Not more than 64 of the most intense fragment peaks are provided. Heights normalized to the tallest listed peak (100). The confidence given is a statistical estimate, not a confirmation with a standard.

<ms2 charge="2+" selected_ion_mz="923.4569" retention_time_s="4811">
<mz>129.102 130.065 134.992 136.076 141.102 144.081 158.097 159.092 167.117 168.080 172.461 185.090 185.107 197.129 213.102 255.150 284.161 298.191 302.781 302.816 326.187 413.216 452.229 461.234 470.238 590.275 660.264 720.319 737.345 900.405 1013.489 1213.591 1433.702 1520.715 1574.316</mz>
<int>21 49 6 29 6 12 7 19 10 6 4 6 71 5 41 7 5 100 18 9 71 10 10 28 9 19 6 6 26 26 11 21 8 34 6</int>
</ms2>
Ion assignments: y4 at 461.23, y5 +E at 590.28, y6 +F at 737.35, y7 +Y at 900.41, y8 +L at 1013.49, y12 at 1433.70, y13 +S at 1520.72, b2 +[+26.0157]-LW at 326.19, b3 +S at 413.22, b4 +G at 470.24, y1-H2O at 129.10, y6-NH3 at 720.32, b4-H2O at 452.23, a2 at 298.19, Y immonium at 136.08, W immonium at 159.09
First choice: [+26.0157]-LWSGYSLLYFEGQEK
Match probability: 85%
Next best: none of these, probability 15%
Calculated monoisotopic mass: 1844.8985 Da
Mass error: +0.4 ppm
Matched intensity: 59%
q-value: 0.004
Source protein: Collagen alpha-2(IV) chain (COL4A2, P08572)
Position in protein: 1511-1525
Precursor neutral mass: 1844.899 Da

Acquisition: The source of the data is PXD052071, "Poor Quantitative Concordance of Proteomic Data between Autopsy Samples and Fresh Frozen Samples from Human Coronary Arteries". Sample: Homo sapiens. Experimental condition: material: left anterior descending coronary artery, proximal segment. Protease: trypsin. MS2 spectra: HCD, acquired on Q Exactive HF.